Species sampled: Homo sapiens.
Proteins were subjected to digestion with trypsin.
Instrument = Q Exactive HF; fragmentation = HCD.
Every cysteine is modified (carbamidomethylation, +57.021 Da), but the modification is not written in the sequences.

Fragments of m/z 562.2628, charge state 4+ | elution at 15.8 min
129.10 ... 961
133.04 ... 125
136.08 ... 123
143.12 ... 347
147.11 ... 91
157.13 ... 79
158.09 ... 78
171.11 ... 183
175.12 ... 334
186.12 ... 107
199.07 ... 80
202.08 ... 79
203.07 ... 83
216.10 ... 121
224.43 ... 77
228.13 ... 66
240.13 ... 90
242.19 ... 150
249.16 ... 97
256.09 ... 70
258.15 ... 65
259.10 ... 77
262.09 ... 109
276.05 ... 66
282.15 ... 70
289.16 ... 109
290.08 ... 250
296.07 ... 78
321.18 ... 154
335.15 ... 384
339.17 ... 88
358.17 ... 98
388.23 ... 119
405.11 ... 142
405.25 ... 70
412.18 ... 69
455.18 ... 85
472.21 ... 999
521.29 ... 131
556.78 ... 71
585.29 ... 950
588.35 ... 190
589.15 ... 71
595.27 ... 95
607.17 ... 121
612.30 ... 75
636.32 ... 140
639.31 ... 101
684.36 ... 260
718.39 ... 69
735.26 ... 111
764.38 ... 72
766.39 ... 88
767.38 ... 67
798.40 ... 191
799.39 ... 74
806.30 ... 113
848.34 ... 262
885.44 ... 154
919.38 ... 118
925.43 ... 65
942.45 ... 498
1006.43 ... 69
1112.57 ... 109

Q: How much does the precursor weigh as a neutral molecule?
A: By the relation M = (m/z − 1.00728) × 4, M is 2245.022 Da.

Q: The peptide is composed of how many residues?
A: 20 residues long.

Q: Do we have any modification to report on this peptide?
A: No modifications to list.

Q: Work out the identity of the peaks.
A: 133.04 imm(C(cam)); 143.12 internal-GL-CO; 158.09 y1-NH3; 171.11 internal-GL; 175.12 y1; 202.08 internal-SN; 203.07 internal-DS; 216.10 internal-SQ; 228.13 internal-GLG; 242.19 b2; 259.10 internal-GSN; 262.09 internal-CE-CO; 290.08 internal-CE; 335.15 y2; 358.17 internal-GSNV; 405.11 internal-CED; 455.18 y3-NH3; 472.21 y3; 556.78 y10++; 585.29 y4; 612.30 y11-NH3++; 684.36 y5; 798.40 y6; 848.34 b7; 885.44 y7; 919.38 b8; 925.43 y8-NH3; 942.45 y8; 1006.43 b9; 1112.57 y10

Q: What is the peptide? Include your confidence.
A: IKCEDSDASQGLGSNVIHCR
Probability correct: 0.98

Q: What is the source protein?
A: Pappalysin-1 (PAPPA, Q13219), residues 1440 to 1459.

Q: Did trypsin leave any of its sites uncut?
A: Number missed: 1, directly after K2.